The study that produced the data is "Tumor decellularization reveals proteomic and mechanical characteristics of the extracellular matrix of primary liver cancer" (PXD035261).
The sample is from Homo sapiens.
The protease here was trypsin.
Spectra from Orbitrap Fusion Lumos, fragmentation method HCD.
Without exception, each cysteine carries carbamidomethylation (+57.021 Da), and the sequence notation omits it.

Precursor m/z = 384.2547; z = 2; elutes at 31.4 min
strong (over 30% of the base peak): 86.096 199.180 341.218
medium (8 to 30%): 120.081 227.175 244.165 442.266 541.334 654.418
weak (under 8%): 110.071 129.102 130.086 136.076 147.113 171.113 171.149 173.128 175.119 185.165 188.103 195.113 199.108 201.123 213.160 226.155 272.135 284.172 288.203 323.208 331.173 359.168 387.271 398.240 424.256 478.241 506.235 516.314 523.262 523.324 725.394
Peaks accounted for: 341.218 y3; 86.096 immonium L/I; 199.180 a2; 244.165 y2; 227.175 b2; 442.266 y4; 541.334 y5; 654.418 y6; 147.113 y1; 129.102 y1-H2O; 323.208 y3-H2O; 171.113 internal TP-CO; 523.324 y5-H2O; 199.108 internal TP; 185.165 internal LV-CO; 201.123 internal VT; 226.155 y2-H2O; 173.128 internal VT-CO; 130.086 y1-NH3; 424.256 y4-H2O; 213.160 internal LV; 195.113 internal PP
Proposed peptides:
  LLVTPPK: 0.99
Modified residues: none; Elemental formula: C37H66N8O9; Theoretical neutral mass: 766.4953 Da; Backbone bonds with an ion: 6 of 6; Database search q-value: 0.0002; Source protein: Alanine--glyoxylate aminotransferase (AGXT, P21549); Taxon: Homo sapiens
Probably co-isolated: RDSFQEVLR/3 at m/z 383.87, with 175.119 y1; 272.135 b2; 288.203 y2; 359.168 b3; 387.271 y3; 506.235 b4; 516.314 y4